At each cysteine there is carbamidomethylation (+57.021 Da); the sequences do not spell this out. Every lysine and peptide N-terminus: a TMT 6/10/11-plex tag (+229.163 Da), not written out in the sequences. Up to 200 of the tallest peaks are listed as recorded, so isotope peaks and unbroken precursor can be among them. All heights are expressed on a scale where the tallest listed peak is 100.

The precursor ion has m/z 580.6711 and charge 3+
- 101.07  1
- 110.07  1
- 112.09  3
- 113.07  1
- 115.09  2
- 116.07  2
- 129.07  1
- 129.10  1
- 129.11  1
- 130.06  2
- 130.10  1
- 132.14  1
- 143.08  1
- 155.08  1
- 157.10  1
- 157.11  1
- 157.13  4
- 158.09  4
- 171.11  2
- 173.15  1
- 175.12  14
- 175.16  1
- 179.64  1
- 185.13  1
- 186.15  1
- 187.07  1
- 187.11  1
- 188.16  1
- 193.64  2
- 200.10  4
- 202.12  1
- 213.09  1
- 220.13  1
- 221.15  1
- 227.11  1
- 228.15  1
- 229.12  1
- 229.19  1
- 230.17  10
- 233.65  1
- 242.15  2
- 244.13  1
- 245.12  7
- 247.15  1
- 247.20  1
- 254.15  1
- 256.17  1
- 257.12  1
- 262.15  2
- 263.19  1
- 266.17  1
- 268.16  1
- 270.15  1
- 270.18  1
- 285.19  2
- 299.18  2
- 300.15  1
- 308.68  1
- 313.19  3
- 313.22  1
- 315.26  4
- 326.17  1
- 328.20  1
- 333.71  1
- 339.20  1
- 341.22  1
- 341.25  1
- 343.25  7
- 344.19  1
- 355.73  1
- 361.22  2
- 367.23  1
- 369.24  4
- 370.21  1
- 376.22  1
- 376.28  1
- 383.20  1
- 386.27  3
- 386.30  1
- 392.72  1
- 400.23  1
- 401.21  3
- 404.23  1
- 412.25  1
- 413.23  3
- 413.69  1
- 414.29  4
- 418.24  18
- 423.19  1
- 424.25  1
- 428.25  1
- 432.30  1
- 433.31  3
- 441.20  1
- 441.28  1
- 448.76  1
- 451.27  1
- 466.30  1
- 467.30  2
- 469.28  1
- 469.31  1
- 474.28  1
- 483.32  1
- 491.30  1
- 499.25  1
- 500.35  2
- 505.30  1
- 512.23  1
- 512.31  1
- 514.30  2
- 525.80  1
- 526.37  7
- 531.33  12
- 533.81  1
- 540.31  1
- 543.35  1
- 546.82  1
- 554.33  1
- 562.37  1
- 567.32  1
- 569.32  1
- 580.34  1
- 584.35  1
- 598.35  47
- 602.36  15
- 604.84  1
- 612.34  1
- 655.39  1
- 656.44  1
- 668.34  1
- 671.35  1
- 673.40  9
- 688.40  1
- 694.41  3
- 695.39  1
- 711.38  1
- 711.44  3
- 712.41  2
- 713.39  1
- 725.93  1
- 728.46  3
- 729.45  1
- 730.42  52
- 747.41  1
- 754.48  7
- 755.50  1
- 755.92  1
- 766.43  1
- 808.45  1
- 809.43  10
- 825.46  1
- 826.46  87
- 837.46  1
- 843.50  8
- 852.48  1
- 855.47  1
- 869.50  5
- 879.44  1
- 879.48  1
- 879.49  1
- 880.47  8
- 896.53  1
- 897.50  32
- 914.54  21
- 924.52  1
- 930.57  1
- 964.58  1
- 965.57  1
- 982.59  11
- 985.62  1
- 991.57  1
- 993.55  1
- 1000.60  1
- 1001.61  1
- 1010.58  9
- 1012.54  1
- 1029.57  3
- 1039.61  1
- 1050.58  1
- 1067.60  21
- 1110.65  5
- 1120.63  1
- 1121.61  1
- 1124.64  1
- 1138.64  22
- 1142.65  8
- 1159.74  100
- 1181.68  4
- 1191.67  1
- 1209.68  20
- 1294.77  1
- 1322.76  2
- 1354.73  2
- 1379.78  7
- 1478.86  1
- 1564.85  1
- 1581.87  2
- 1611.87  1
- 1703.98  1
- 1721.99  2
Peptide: RPDLDAIGAAIGVSR
ID confidence: 99%
Monoisotopic mass: 1738.9893 Da
Mass error: +1.3 ppm
Backbone bonds with an ion: 14 of 14
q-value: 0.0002
Ions assigned: 101.07 internal GA-CO, 112.09 immonium R-NH3, 115.09 internal AA-CO, 129.07 internal GA, 129.10 internal GV-CO, 129.11 immonium R, 143.08 internal AA, 157.10 internal GV, 157.11 y1-H2O, 157.13 internal AI-CO, 158.09 y1-NH3, 171.11 internal IG, 175.12 y1, 185.13 internal AI, 187.07 internal DA, 187.11 internal VS, 193.64 b1(2+), 200.10 internal GAA, 213.09 internal PD, 229.12 internal DL, 230.17 cleaved tag, 233.65 b2-NH3(2+), 242.15 internal AIG, 244.13 internal GVS, 245.12 y2-NH3, 256.17 internal AAI, 262.15 y2, 266.17 y5(2+), 270.18 internal IGV, 300.15 internal LDA, 313.19 internal AIGA, 326.17 internal PDL, 328.20 y7-H2O(2+), 341.22 internal AIGV, 344.19 y3-NH3, 361.22 y3, 386.27 b1, 400.23 y4-H2O, 401.21 y4-NH3, 418.24 y4, 441.20 internal PDLD, 466.30 b2-NH3, 483.32 b2, 512.23 internal PDLDA, 514.30 y5-NH3, 525.80 b8-NH3(2+), 531.33 y5, 584.35 y6-H2O, 598.35 b3, 602.36 y6, 655.39 y7-H2O, 673.40 y7, 694.41 b4-NH3, 711.44 b4, 712.41 y8-H2O, 713.39 y8-NH3, 730.42 y8, 808.45 b5-H2O, 809.43 b5-NH3, 826.46 b5, 843.50 y9, 869.50 a6, 879.49 b6-H2O, 880.47 b6-NH3, 896.53 y10-H2O, 897.50 b6, 914.54 y10, 982.59 a7, 993.55 b7-NH3, 1010.58 b7, 1012.54 y11-NH3, 1029.57 y11, 1039.61 a8, 1050.58 b8-NH3, 1067.60 b8, 1110.65 a9, 1120.63 b9-H2O, 1121.61 b9-NH3, 1124.64 y12-H2O, 1138.64 b9, 1142.65 y12, 1181.68 a10, 1191.67 b10-H2O, 1209.68 b10, 1294.77 a11, 1322.76 b11, 1354.73 y14, 1379.78 b12, 1478.86 b13

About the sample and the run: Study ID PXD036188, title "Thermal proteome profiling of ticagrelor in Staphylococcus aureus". The sample originates from Staphylococcus aureus. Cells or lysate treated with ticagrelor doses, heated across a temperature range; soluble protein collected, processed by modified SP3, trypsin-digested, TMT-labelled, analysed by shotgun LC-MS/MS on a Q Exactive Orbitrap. Conditions of this sample: tmt mix: ticagrelor doses and temperatures (2D thermal proteome profiling). The peptides result from digestion with trypsin. MS instrument: Q Exactive.